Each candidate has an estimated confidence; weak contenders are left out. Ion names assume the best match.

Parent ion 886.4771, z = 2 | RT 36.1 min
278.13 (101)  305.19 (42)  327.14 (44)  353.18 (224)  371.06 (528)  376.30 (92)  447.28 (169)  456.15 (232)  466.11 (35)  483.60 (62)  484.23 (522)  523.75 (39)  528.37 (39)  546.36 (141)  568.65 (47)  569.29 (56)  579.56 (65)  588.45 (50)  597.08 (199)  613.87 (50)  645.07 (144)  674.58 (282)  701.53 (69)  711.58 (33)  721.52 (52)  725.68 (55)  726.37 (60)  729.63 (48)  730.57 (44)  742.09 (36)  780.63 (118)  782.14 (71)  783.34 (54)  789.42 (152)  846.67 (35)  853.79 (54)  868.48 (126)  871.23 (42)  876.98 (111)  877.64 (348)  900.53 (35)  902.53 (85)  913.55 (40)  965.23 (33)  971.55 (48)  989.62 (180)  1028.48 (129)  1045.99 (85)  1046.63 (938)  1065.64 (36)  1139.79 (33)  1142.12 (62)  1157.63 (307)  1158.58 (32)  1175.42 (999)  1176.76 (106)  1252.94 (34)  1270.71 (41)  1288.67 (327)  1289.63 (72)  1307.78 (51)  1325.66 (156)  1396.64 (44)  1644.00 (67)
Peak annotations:
305.19: y3+
353.18: b4-H2O+
371.06: b4+
376.30: y4+
447.28: y5+
456.15: a5+
466.11: b5-H2O+
484.23: b5+
523.75: y11++
528.37: y6-H2O+
546.36: y6+
569.29: a6+
588.45: y12++
645.07: y13++
674.58: y7+
701.53: y14++
726.37: b7+
780.63: y16++
783.34: b8+
789.42: y8+
877.64: precursor-H2O++
902.53: y9+
971.55: y10-H2O+
989.62: y10+
1028.48: y11-H2O+
1046.63: y11+
1157.63: y12-H2O+
1175.42: y12+
1270.71: y13-H2O+
1288.67: y13+
1289.63: y13+ iso1
1307.78: b13-H2O+
1325.66: b13+
1396.64: b14+
1644.00: y17-NH3+
Potential peptides: {"[Gln->pyro-Glu]-QTTGLIEGSIDKVAAGTK": "99%"}
Theoretical neutral mass: 1770.9363 Da | Mass error: +1.9 ppm | Matched intensity: 79% | Source protein: HAMP domain-containing protein (FXB42_02620, A0A5D0WW27) | Protein positions: 658-675 | Organism: Acetobacterium wieringae | Precursor neutral mass: 1770.940 Da | Residues the ladder does not order: Q1-T2, T3-G4, G16-K18

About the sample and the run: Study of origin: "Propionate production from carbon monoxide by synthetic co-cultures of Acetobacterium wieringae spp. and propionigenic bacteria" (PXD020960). Species listed for the study: Acetobacterium wieringae and Anaerotignum neopropionicum DSM 3847. Protein digestion was performed with trypsin. Instrument and fragmentation method: LTQ Orbitrap, CID. MS2 resolution: low (0.5 m/z tolerance).